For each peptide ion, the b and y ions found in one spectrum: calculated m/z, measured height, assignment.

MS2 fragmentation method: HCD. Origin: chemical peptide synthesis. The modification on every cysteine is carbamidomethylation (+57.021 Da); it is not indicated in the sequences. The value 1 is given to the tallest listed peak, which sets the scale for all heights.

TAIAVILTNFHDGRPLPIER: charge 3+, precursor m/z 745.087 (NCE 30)
173.092(0.282) = b2|175.119(0.102) = y1
286.176(0.304) = b3|357.213(0.340) = b4
456.282(0.208) = b5|469.283(0.127) = y8++
526.796(0.031) = y9++|569.366(0.057) = b6
595.325(0.043) = y10++|668.860(0.052) = y11++
724.435(0.041) = y6|725.881(0.138) = y12++
776.405(0.501) = y13++|832.947(0.747) = y14++
889.489(1.000) = y15++|937.558(0.135) = y8
939.023(0.536) = y16++|965.549(0.022) = b18++
974.542(0.720) = y17++|1031.084(0.123) = y18++

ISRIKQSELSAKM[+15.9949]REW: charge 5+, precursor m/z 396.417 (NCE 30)
200.139(0.081) = b5+++|201.123(0.049) = b2
205.097(0.184) = y1|314.850(0.026) = b8+++
346.180(0.026) = y8+++|357.224(0.335) = b3
363.735(0.075) = b6++|383.189(0.233) = y5++
407.251(0.157) = b7++|418.708(0.253) = y6++
462.224(1.000) = y7++|470.309(0.058) = b4
471.772(0.228) = b8++|490.241(0.193) = y3
518.766(0.333) = y8++|583.287(0.043) = y9++
598.404(0.071) = b5|626.803(0.161) = y10++
637.276(0.355) = y4|726.462(0.047) = b6
765.371(0.157) = y5|836.408(0.045) = y6
923.440(0.039) = y7

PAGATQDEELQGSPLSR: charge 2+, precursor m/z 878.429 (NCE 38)
169.097(0.504) = b2|175.119(0.364) = y1
226.119(1.000) = b3|262.151(0.118) = y2
297.156(0.326) = b4|472.288(0.335) = y4
559.320(0.122) = y5|616.341(0.445) = y6
641.289(0.100) = b7|744.400(0.348) = y7
857.484(0.286) = y8|986.527(0.307) = y9
1115.569(0.417) = y10|1230.596(0.493) = y11
1358.655(0.149) = y12|1459.702(0.288) = y13
1587.761(0.185) = y15|1658.798(0.142) = y16

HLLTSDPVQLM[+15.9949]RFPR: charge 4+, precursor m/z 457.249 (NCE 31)
175.119(0.216) = y1|251.150(0.565) = b2
272.172(0.104) = y2|361.692(0.023) = y5++
364.234(0.248) = b3|382.701(0.041) = b7++
387.218(0.357) = y9+++|418.234(0.040) = y6++
419.240(0.035) = y3|465.282(0.130) = b4
482.263(0.658) = y7++|531.797(0.413) = y8++
552.314(0.043) = b5|580.324(1.000) = y9++
637.837(0.042) = y10++|667.341(0.440) = b6
764.394(0.030) = b7

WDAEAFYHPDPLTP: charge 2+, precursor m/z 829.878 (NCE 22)
116.071(0.428) = y1|217.118(0.459) = y2
302.114(0.170) = b2|330.202(0.006) = y3
373.151(0.113) = b3|427.255(0.093) = y4
502.193(0.114) = b4|573.230(0.079) = b5
616.754(0.018) = b10++|639.335(0.059) = y6
720.299(0.052) = b6|721.822(0.167) = b12++
736.838(0.086) = y13++|772.346(1.000) = b13++
776.394(0.075) = y7|883.362(0.033) = b7
939.457(0.085) = y8|1020.421(0.089) = b8
1086.526(0.116) = y9|1157.563(0.125) = y10
1232.501(0.137) = b10|1286.605(0.055) = y11
1357.642(0.106) = y12|1442.638(0.246) = b12
1472.669(0.020) = y13|1543.685(0.206) = b13

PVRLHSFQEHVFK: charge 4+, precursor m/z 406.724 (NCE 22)
147.113(0.141) = y1|265.658(0.168) = y4++
294.181(0.299) = y2|302.190(0.340) = b5++
345.706(0.114) = b6++|393.250(0.288) = y3
411.216(0.597) = b10+++|444.239(0.336) = b11+++
467.743(0.219) = y7++|476.590(0.397) = y11+++
483.269(0.216) = b8++|493.261(0.308) = b12+++
509.612(1.000) = y12+++|511.259(0.487) = y8++
530.309(0.064) = y4|547.791(0.283) = b9++
616.320(0.434) = b10++|659.351(0.065) = y5
665.854(0.056) = b11++|787.410(0.063) = y6

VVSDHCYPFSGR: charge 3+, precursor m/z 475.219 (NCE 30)
175.119(0.049) = y1|199.144(0.211) = b2
232.140(0.026) = y2|282.150(0.119) = y5++
319.172(0.158) = y3|466.241(0.197) = y4
512.227(0.471) = y8++|563.294(0.902) = y5
569.740(0.120) = y9++|613.256(1.000) = y10++
662.791(0.576) = y11++|698.293(0.070) = b6
726.357(0.377) = y6|861.356(0.067) = b7
886.388(0.462) = y7|1023.447(0.023) = y8

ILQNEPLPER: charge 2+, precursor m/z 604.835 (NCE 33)
175.119(0.134) = y1|227.175(0.205) = b2
304.162(0.021) = y2|306.179(0.073) = y5++
355.234(0.093) = b3|370.701(0.001) = y6++
401.214(0.499) = y3|427.722(0.002) = y7++
469.277(0.023) = b4|491.751(0.029) = y8++
514.298(0.053) = y4|598.320(0.049) = b5
611.351(1.000) = y5|695.372(0.008) = b6
740.394(0.139) = y6|808.456(0.004) = b7
854.437(0.410) = y7|982.495(0.295) = y8
1095.579(0.054) = y9

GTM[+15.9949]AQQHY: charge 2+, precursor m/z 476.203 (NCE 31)
159.076(0.340) = b2|182.081(0.141) = y1
306.112(0.193) = b3|319.140(0.756) = y2
377.149(0.118) = b4|397.169(0.220) = y6++
447.199(0.206) = y3|447.692(0.091) = y7++
575.257(0.222) = y4|646.294(1.000) = y5
793.330(0.560) = y6